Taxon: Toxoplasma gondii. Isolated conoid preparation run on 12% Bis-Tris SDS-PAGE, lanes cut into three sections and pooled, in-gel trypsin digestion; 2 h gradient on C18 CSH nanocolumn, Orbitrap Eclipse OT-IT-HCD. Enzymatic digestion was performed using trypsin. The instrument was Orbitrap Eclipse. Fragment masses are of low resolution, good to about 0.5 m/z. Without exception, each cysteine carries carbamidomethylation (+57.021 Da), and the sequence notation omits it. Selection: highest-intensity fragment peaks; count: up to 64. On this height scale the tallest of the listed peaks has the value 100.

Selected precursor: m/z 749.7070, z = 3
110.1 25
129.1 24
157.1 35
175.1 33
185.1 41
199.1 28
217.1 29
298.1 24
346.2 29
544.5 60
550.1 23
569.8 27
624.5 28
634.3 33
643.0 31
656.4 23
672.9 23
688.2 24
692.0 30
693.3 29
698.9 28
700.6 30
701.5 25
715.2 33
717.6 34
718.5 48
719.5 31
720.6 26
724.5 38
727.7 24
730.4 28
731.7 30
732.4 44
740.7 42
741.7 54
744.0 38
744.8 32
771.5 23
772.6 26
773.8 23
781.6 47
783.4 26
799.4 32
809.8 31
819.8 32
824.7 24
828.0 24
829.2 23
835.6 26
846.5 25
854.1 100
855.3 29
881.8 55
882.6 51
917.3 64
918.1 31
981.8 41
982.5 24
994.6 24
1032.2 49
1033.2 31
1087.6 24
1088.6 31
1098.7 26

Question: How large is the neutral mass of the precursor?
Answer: 2246.099 Da, calculated as (m/z − 1.00728) × 3.

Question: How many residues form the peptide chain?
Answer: Residue count: 20.

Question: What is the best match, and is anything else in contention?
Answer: SPTEANTVTFTHDKPVEFAR [very high]

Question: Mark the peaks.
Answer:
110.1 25 immonium H
129.1 24 n/a
157.1 35 a(2)+ or y(1)-H2O+
175.1 33 y(1)+
185.1 41 b(2)+
199.1 28 n/a
217.1 29 n/a
298.1 24 n/a
346.2 29 n/a
544.5 60 n/a
550.1 23 y(14)+++ or y(9)++
569.8 27 n/a
624.5 28 n/a
634.3 33 n/a
643.0 31 n/a
656.4 23 n/a
672.9 23 n/a
688.2 24 n/a
692.0 30 n/a
693.3 29 n/a
698.9 28 n/a
700.6 30 n/a
701.5 25 n/a
715.2 33 n/a
717.6 34 n/a
718.5 48 y(6)+
719.5 31 n/a
720.6 26 n/a
724.5 38 y(12)++
727.7 24 n/a
730.4 28 n/a
731.7 30 n/a
732.4 44 n/a
740.7 42 n/a
741.7 54 n/a
744.0 38 precursor-H2O+++
744.8 32 n/a
771.5 23 n/a
772.6 26 n/a
773.8 23 n/a
781.6 47 n/a
783.4 26 b(8)-NH3+
799.4 32 n/a
809.8 31 n/a
819.8 32 n/a
824.7 24 y(14)++
828.0 24 n/a
829.2 23 n/a
835.6 26 n/a
846.5 25 y(7)+
854.1 100 n/a
855.3 29 n/a
881.8 55 y(15)++
882.6 51 n/a
917.3 64 y(16)++
918.1 31 n/a
981.8 41 y(17)++
982.5 24 n/a
994.6 24 n/a
1032.2 49 y(18)++
1033.2 31 n/a
1087.6 24 n/a
1088.6 31 n/a
1098.7 26 y(9)+